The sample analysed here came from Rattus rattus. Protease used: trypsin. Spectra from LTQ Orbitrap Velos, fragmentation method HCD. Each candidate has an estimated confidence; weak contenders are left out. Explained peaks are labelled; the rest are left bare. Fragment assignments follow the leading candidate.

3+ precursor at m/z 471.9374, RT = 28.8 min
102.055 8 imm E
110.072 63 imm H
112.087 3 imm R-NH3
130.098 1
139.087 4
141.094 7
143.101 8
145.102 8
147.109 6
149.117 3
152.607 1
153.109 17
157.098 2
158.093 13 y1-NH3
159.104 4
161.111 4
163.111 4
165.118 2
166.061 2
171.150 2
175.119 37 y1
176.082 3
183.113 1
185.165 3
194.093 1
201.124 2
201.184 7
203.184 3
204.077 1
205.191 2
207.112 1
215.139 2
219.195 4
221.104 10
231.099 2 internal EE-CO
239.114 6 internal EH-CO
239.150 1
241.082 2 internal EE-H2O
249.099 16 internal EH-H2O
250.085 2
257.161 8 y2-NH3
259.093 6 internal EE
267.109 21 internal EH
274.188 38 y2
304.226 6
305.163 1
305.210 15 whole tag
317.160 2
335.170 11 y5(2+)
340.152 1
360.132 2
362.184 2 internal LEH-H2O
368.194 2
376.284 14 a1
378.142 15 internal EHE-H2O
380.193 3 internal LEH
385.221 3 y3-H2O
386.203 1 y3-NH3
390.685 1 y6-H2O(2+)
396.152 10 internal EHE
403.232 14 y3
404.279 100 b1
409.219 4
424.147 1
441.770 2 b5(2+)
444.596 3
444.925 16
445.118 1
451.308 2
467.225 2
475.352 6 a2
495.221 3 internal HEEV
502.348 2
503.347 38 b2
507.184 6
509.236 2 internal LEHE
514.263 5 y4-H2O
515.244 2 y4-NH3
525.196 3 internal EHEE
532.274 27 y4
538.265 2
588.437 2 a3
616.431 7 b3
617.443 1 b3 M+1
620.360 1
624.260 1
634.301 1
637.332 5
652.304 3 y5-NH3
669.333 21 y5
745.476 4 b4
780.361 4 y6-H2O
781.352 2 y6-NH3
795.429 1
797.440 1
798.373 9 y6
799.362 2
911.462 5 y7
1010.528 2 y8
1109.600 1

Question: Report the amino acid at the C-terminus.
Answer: Arginine, symbol R.

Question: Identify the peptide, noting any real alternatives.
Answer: (+304.21)-VVLEHEEVR, probability 0.99

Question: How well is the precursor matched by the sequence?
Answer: With a calculated m/z of 471.9383, the error comes to -1.9 ppm.